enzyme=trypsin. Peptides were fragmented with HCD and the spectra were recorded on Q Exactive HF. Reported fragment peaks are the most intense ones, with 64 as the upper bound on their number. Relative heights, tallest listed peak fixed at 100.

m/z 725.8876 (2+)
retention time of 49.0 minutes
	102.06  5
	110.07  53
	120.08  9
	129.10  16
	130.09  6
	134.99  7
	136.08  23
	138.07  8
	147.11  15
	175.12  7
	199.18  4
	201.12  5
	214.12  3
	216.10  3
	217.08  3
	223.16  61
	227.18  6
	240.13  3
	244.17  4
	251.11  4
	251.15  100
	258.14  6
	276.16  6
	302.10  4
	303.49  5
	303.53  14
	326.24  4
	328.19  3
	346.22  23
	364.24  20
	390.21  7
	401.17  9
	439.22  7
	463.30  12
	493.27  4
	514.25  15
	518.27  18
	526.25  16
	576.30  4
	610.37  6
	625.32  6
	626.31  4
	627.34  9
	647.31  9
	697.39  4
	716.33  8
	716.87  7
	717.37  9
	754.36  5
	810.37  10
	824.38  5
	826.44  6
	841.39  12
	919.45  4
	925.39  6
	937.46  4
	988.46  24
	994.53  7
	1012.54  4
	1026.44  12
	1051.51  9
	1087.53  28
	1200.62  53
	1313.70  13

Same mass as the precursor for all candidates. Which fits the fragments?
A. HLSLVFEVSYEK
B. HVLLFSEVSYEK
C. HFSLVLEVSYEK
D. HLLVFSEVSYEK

D; HLLVFSEVSYEK. Totals of matched b and y ions: 11 for A, 13 for B, 9 for C and 17 for D.

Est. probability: 99%
Fragment annotation: 147.11: y1; 276.16: y2; 439.22: y3; 526.25: y4; 625.32: y5; 754.36: y6; 841.39: y7; 988.46: y8; 1087.53: y9; 1200.62: y10; 1313.70: y11; 251.15: b2; 364.24: b3; 463.30: b4; 610.37: b5; 826.44: b7; 1012.54: b9; 129.10: y1-H2O; 130.09: y1-NH3; 258.14: y2-H2O; 824.38: y7-NH3; 346.22: b3-H2O; 994.53: b9-H2O; 223.16: a2; 716.87: precursor-H2O++; 717.37: precursor-NH3++; 199.18: int. LL-CO; 217.08: int. SE; 227.18: int. LL; 251.11: int. SY; 326.24: int. LLV; 102.06: imm(E); 110.07: imm(H); 120.08: imm(F); 136.08: imm(Y)
Probably mixed in: ELHIEDSLNVTDYEGAGASR, 3+, precursor 726.01. Ions: 175.12: y1; 390.21: y4; 518.27: y6; 647.31: y7; 810.37: y8; 937.46: b8; 1026.44: y10; 1051.51: b9